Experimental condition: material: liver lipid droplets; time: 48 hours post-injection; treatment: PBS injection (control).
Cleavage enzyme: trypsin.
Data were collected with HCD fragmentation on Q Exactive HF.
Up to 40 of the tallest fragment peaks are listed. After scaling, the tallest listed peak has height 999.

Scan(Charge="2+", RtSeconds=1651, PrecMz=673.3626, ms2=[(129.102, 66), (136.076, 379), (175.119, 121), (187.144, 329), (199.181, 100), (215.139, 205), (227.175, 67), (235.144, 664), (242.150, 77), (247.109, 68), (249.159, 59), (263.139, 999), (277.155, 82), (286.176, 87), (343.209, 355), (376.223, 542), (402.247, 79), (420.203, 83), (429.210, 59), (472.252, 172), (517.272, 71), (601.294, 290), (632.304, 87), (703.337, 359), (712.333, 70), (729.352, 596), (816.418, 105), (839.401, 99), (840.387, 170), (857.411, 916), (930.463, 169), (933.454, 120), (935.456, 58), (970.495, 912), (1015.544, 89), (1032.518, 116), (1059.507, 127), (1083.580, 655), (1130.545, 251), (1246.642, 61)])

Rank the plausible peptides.
VYLLQQEEPAR (very strong, 99%)

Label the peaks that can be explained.
136.076 [imm Y]; 175.119 [y1]; 199.181 [int. LL-28]; 227.175 [int. LL]; 235.144 [a2]; 242.150 [int. LQ]; 249.159 [int. YL-28]; 263.139 [b2]; 277.155 [int. YL]; 343.209 [y3]; 376.223 [b3]; 420.203 [y7-18^2+]; 429.210 [y7^2+]; 472.252 [y4]; 601.294 [y5]; 712.333 [y6-17]; 729.352 [y6]; 839.401 [y7-18]; 840.387 [y7-17]; 857.411 [y7]; 970.495 [y8]; 1083.580 [y9]; 1246.642 [y10]

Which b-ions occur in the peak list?
b2 and b3.